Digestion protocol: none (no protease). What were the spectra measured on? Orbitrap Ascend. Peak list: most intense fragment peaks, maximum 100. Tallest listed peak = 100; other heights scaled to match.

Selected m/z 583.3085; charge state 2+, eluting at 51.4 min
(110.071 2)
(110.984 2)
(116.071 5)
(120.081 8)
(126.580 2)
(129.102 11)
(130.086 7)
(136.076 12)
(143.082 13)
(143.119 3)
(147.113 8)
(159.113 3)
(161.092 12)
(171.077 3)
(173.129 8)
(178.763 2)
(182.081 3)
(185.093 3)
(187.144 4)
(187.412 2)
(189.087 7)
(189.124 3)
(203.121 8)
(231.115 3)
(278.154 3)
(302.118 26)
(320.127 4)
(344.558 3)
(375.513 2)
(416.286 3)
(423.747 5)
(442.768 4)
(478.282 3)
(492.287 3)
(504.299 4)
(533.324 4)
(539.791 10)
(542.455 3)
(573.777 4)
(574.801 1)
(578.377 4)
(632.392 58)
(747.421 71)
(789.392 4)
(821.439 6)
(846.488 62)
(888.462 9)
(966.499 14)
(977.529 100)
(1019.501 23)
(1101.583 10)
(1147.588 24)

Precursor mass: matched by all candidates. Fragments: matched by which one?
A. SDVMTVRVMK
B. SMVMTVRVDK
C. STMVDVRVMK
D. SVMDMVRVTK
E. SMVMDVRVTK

Answer: C

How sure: 0.99
Annotation:
129.10  y1-H2O
130.09  y1-NH3
147.11  y1
161.09  a2
171.08  b2-H2O
189.09  b2
203.12  internal-MV-CO
231.12  internal-MV
278.15  y2
302.12  b3-H2O
320.13  b3
423.75  y7^2
533.32  y4
539.79  y9^2
632.39  y5
747.42  y6
789.39  b7
846.49  y7
888.46  b8
977.53  y8
1019.50  b9